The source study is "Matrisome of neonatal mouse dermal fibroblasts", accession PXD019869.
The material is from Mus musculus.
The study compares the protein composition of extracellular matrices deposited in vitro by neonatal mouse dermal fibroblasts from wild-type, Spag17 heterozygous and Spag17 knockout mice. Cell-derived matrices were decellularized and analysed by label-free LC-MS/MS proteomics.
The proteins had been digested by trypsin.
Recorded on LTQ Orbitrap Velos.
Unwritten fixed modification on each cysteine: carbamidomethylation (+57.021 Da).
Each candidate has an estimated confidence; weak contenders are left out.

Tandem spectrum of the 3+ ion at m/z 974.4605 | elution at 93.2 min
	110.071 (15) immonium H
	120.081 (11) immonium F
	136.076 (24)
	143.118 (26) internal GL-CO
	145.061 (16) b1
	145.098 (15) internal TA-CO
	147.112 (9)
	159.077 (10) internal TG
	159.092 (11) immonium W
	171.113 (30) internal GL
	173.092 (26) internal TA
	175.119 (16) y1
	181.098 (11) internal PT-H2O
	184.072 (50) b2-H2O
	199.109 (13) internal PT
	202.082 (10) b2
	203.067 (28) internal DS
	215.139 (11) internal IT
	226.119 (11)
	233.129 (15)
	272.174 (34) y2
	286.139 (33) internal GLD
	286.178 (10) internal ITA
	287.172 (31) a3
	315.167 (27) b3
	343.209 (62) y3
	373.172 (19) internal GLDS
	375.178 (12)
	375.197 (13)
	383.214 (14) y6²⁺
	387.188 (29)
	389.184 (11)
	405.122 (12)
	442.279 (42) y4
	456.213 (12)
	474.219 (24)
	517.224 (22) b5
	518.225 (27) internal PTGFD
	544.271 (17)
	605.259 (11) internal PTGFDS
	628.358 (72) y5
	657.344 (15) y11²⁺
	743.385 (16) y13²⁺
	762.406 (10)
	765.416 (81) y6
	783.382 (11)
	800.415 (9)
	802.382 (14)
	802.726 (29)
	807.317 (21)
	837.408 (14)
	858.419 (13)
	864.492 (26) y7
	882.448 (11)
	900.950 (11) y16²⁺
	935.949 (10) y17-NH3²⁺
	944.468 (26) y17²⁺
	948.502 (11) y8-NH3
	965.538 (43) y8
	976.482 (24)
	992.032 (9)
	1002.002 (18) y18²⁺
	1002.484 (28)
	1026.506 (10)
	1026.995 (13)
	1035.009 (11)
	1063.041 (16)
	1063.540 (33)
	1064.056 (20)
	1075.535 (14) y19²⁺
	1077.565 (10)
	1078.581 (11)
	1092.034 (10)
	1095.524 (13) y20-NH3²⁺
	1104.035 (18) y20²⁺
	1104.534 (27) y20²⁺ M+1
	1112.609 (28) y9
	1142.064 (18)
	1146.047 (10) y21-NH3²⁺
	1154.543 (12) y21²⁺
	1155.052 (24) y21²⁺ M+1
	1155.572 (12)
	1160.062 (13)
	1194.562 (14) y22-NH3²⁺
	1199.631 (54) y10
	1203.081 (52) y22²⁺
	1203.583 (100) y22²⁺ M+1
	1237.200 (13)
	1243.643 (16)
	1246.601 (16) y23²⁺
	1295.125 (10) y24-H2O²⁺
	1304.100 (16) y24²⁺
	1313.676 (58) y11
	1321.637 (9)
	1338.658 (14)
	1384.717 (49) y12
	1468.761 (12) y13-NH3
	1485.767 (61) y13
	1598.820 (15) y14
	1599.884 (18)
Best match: (+43.01)-TGLDSPTGFDSSDITANSFTVHWVAPR [90%]
Chemical formula: C128H189N35O44
Monoisotopic mass: 2920.3628 Da
Precursor mass error: -1.1 ppm
Explained intensity: 71%
Backbone bonds with an ion: 25 of 26
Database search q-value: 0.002
From protein: Fibronectin (Fn1, P11276)
Organism: Mus musculus
Neutral mass: 2920.360 Da